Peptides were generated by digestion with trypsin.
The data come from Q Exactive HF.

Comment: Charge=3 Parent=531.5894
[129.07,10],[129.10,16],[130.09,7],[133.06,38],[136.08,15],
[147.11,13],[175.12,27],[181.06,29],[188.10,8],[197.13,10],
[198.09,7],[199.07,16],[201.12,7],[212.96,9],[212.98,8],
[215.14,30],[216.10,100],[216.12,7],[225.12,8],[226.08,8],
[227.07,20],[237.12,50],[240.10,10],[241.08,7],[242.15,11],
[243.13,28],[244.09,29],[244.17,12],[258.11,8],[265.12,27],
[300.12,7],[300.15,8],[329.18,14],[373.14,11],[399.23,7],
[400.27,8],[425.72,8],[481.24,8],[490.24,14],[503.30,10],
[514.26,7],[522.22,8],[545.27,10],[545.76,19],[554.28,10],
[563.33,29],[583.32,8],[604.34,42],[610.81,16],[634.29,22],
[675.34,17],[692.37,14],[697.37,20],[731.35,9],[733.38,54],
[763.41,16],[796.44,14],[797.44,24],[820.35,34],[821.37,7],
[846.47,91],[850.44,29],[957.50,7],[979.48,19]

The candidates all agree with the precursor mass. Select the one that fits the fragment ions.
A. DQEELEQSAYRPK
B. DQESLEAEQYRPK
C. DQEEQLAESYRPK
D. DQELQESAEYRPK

D = DQELQESAEYRPK. Series b and y, matched ions: 8 for A, 8 for B, 10 for C and 15 for D.

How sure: 99%
Fragment assignments:
* 216.10 = a2
* 850.44 = y7
* 244.09 = b2
* 563.33 = y4
* 227.07 = b2-NH3
* 979.48 = y8
* 545.76 = y9-NH3^2+
* 675.34 = y11^2+
* 763.41 = y6
* 610.81 = y10^2+
* 129.10 = y1-H2O
* 136.08 = immonium Y
* 692.37 = y5
* 490.24 = y8^2+
* 147.11 = y1
* 244.17 = y2
* 373.14 = b3
* 554.28 = y9^2+
* 545.27 = y9-H2O^2+
* 481.24 = y8-H2O^2+
* 400.27 = y3
* 226.08 = b2-H2O
* 425.72 = y7^2+
* 130.09 = y1-NH3
Likely interfering peptide: SQLETSLQR, 2+, precursor 531.28. Ions: y1 175.12, b3 329.18, y4 503.30, y5 604.34, y6 733.38, y7 846.47